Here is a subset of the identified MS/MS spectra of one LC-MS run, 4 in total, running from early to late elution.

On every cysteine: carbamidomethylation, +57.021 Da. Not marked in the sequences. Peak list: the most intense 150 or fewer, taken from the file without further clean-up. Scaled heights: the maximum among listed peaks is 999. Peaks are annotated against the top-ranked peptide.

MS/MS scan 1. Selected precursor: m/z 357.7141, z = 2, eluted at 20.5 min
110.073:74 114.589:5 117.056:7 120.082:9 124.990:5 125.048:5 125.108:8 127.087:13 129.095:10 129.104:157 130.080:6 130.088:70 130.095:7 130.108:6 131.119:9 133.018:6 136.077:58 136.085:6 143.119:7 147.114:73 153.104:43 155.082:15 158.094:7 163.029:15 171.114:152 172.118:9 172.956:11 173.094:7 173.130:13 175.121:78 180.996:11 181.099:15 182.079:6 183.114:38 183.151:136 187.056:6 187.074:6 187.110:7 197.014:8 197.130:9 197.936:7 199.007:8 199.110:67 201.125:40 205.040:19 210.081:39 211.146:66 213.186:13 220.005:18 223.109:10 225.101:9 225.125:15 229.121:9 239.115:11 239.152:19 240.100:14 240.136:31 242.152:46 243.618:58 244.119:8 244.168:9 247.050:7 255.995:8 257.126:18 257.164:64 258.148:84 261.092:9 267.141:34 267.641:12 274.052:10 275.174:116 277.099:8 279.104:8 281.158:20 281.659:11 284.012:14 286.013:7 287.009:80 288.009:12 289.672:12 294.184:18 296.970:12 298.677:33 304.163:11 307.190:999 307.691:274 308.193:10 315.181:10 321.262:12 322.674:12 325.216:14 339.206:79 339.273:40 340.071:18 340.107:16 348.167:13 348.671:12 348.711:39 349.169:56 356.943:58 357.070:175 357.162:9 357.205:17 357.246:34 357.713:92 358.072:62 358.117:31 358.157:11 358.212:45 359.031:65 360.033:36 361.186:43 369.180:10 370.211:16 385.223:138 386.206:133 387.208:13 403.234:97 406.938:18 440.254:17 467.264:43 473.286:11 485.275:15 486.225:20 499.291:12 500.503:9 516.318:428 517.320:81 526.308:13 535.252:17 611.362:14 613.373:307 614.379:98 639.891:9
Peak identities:
ion	m/z
y1-H2O	129.10
y1-NH3	130.09
y1	147.11
a2	171.11
a2 isotope	172.12
b2-H2O	181.10
internal PL-CO	183.15
b2	199.11
internal PL	211.15
internal LQ	242.15
internal QQ	257.13
y2-H2O	257.16
y2-NH3	258.15
y2	275.17
b3-H2O	294.18
y5-NH3 2+	298.68
y5 2+	307.19
y5 2+ isotope	307.69
y5 2+ 2nd isotope	308.19
internal PLQ	339.21
precursor-H2O 2+	348.71
precursor 2+	357.71
internal LQQ	370.21
y3-H2O	385.22
y3-NH3	386.21
y3-NH3 isotope	387.21
y3	403.23
b4	440.25
internal PLQQ	467.26
y4-NH3	499.29
y4	516.32
y4 isotope	517.32
y5	613.37
y5 isotope	614.38
Interpretation: TPLQQK
Reliability: 99%
Alternatives: none found

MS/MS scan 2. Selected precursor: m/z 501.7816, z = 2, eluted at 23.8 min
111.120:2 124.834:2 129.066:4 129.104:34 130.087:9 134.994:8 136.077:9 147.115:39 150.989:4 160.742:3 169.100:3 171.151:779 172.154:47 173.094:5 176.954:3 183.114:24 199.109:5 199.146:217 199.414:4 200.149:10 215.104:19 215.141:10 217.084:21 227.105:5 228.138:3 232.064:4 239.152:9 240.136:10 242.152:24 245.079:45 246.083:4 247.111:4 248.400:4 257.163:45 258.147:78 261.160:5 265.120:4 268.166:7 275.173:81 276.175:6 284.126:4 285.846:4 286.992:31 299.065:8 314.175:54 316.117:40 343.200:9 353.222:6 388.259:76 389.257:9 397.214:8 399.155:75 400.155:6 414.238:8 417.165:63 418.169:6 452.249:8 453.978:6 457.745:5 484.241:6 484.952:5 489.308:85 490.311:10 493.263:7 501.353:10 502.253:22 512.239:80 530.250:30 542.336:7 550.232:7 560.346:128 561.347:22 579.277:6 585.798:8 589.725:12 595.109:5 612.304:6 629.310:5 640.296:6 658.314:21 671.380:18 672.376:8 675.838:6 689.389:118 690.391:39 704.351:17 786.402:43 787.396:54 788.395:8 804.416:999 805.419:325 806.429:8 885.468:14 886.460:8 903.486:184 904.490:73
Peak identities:
ion	m/z
y1-H2O	129.10
y1-NH3	130.09
y1	147.12
a2	171.15
a2 isotope	172.15
internal AT	173.09
b2	199.15
b2 isotope	200.15
internal VD	215.10
internal TL	215.14
internal DE-CO	217.08
internal LQ	242.15
internal DE	245.08
internal DE isotope	246.08
y2-H2O	257.16
y2-NH3	258.15
y2	275.17
y2 isotope	276.18
b3	314.18
internal DEA	316.12
internal TLQ	343.20
y3	388.26
internal ATLQ	414.24
internal DEAT	417.17
internal DEAT isotope	418.17
y8 2+	452.25
y4	489.31
y4 isotope	490.31
precursor-NH3 2+	493.26
y5-H2O	542.34
y5	560.35
y5 isotope	561.35
y6-H2O	671.38
y6	689.39
y6 isotope	690.39
y7-H2O	786.40
y7-NH3	787.40
y7-NH3 isotope	788.40
y7	804.42
y7 isotope	805.42
y7 2nd isotope	806.43
y8-H2O	885.47
y8-NH3	886.46
y8	903.49
y8 isotope	904.49
Interpretation: VVDEATLQK
Reliability: 99%
Alternatives: none found

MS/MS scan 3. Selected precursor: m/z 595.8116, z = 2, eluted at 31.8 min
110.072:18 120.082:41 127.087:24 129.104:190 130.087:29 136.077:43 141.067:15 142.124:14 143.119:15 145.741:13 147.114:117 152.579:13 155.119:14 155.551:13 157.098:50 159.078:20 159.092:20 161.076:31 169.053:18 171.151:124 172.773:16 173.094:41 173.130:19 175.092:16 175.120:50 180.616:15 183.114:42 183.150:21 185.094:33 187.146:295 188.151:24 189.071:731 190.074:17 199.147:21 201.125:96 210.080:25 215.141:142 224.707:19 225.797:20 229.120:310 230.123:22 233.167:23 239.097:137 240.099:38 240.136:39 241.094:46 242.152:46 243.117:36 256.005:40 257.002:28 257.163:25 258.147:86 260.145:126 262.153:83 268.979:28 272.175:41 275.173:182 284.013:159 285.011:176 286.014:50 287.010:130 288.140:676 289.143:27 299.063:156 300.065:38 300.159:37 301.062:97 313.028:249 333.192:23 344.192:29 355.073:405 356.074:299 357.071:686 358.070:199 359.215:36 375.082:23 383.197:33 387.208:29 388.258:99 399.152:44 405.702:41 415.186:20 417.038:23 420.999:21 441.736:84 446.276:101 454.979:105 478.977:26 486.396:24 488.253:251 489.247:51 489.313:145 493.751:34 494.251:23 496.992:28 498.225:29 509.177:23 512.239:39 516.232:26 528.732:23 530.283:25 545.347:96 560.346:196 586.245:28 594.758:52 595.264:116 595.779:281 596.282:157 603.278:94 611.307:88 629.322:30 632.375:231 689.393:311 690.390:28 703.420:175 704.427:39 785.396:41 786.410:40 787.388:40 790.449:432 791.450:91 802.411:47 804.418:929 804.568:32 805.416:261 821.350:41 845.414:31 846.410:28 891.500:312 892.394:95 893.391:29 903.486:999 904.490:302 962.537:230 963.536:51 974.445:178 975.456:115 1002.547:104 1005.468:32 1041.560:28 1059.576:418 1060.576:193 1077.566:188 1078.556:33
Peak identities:
ion	m/z
y1-H2O	129.10
y1-NH3	130.09
y1	147.11
a2	161.08
b2	189.07
b2 isotope	190.07
y2-H2O	257.16
y2-NH3	258.15
a3	260.15
y2	275.17
b3	288.14
b3 isotope	289.14
a4	359.22
b4	387.21
y3	388.26
internal VDEA	415.19
y4	489.31
y5	560.35
y6	689.39
y7-H2O	786.41
y7-NH3	787.39
y7	804.42
y7 isotope	805.42
y8	903.49
y8 isotope	904.49
y9	1002.55
y10-H2O	1041.56
y10	1059.58
y10 isotope	1060.58
Interpretation: MGVVDEATLQK
Reliability: 99%
Alternatives: none found

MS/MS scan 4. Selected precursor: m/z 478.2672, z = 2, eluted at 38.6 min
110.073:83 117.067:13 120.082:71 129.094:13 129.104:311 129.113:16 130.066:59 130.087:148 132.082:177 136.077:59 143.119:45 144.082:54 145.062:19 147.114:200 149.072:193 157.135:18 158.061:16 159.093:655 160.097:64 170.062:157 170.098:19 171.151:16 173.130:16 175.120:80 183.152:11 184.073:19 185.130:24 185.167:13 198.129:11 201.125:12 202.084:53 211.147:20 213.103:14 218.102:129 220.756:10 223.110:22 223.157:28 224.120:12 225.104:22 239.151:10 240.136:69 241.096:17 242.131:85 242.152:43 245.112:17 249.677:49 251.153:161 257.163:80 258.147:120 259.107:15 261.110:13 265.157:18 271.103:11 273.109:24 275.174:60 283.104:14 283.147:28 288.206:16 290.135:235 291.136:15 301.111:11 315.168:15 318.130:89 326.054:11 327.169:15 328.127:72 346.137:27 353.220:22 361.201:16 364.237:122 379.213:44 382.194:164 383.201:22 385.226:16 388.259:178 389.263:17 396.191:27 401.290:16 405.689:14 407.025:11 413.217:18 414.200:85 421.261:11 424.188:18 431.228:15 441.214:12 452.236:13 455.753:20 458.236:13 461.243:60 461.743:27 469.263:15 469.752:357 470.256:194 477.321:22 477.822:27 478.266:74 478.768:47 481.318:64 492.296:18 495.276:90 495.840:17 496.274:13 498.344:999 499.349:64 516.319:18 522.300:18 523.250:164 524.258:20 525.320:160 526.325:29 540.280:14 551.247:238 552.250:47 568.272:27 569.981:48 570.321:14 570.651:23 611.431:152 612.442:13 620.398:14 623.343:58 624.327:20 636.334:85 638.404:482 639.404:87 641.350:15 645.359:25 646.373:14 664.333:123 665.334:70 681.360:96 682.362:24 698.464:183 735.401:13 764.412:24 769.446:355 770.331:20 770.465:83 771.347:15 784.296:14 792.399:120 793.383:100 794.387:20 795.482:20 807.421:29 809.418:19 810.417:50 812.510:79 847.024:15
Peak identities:
ion	m/z
immonium H	110.07
y1-H2O	129.10
y1-NH3	130.09
y1	147.11
immonium W	159.09
immonium W isotope	160.10
y2-H2O	257.16
y2-NH3	258.15
y2	275.17
a2	290.14
a2 isotope	291.14
b2	318.13
internal LHL	364.24
internal HLQ	379.21
internal MLH	382.19
internal MLH isotope	383.20
y6 2+	385.23
y3	388.26
y3 isotope	389.26
precursor-H2O 2+	469.26
precursor-NH3 2+	469.75
precursor-NH3 2+ isotope	470.26
precursor 2+	478.27
precursor 2+ isotope	478.77
internal LHLQ	492.30
internal MLHL	495.28
y4	525.32
y4 isotope	526.33
a4	540.28
b4	568.27
y5	638.40
y5 isotope	639.40
b5	681.36
b5 isotope	682.36
y6	769.45
b6-NH3	792.40
b6	809.42
Interpretation: WMLHLQK
Reliability: 99%
Alternatives: none found

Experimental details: The sample originates from Homo sapiens. These are HCD spectra.